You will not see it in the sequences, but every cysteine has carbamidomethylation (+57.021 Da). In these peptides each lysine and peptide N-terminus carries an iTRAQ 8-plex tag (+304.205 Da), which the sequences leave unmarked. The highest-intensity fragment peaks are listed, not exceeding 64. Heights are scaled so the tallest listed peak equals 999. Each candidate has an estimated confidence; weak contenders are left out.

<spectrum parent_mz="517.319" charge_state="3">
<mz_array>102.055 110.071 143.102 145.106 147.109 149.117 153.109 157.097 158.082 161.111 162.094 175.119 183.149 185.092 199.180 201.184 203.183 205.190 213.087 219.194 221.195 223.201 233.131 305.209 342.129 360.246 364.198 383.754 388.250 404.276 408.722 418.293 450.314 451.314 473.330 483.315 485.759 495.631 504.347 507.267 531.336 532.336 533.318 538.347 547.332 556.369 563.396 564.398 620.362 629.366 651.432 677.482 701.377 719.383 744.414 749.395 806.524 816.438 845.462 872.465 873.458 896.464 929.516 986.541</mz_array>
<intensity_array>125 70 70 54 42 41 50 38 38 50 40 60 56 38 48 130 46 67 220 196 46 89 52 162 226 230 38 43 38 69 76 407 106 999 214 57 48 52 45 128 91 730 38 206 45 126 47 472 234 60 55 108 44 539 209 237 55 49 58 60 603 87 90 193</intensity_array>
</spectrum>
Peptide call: LNPDELIK
Conf.: 99%
Theoretical neutral mass: 1548.9337 Da | Share of listed intensity explained: 51% | Cleavages seen: 6 of 7 | Precursor neutral mass: 1548.935 Da
Assigned peaks: y1+ 451.314, y2+ 564.398, y3+ 677.482, y4+ 806.524, b1+ 418.293, b2+ 532.336, b4+ 744.414, b5+ 873.458, b6+ 986.541, a5+ 845.462, internal-PD-CO 185.092, internal-PD 213.087, internal-PDE 342.129, immonium E 102.055, intact tag 305.209

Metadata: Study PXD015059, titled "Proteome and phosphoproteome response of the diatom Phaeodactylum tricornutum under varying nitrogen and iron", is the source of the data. Source species: Phaeodactylum tricornutum. Conditions of this sample: material: cells. The protein sample was treated with trypsin for digestion. Instrument = LTQ Orbitrap Velos.